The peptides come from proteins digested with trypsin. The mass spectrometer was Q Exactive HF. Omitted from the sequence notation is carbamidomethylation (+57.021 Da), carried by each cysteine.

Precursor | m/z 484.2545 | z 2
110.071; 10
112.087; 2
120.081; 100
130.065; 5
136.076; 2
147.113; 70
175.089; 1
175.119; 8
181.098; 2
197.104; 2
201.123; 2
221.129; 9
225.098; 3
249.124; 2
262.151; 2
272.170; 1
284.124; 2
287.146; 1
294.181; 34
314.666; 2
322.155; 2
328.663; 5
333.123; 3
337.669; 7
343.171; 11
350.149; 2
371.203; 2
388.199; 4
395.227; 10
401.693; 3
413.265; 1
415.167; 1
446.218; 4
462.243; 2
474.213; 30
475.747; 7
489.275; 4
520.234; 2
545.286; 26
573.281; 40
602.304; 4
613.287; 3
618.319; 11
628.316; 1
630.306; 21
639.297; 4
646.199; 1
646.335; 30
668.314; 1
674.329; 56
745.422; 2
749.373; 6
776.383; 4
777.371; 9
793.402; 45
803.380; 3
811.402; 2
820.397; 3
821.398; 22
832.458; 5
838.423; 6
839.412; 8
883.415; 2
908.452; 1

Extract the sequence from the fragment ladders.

The precursor ion (m/z 484.2545, charge 2+) has a neutral mass of 966.494 Da.

y series, read from the C-terminus, beginning at water plus a proton (19.018):
y1 147.113: +128.095 = K
y2 294.181: +147.068 = F
y3 395.227: +101.046 = T
y 811.402: +416.175 = an open gap
Beyond the last y ion, up to the whole peptide (MH+): 156.10 = R

b ladder from the N-terminus, baseline proton = 1.007:
b 343.171: +342.164 = maybe R + W; order not shown
b 474.213: +131.042 = M
b 573.281: +99.068 = V
b 674.329: +101.048 = T
b 821.398: +147.069 = F
End of the b ladder to MH+ - H2O: 128.09 = K

Joining the ladders at b 343.171 and y 811.402: 186.06 = maybe W, or A + D, or E + G; order not shown

What the steps support is R<186.06>MVTFK; they leave the rest open.

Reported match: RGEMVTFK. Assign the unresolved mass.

- GE: calculated 186.064, observed 186.06
Whole peptide: calculated 966.496 Da, measured 966.494.

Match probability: 0.99
Interpreted peaks: immonium R-NH3 112.087, immonium F 120.081, y1 147.113, b2-NH3 197.104, VT internal 201.123, TF-CO internal 221.129, TF internal 249.124, b5 2+ 287.146, y2 294.181, b6-H2O 2+ 328.663, b6 2+ 337.669, b3 343.171, y3 395.227, a4 446.218, b4 474.213, prec-NH3 2+ 475.747, a5 545.286, b5 573.281, a6 646.335, b6 674.329, a7 793.402, b7-H2O 803.380, y7 811.402, b7 821.398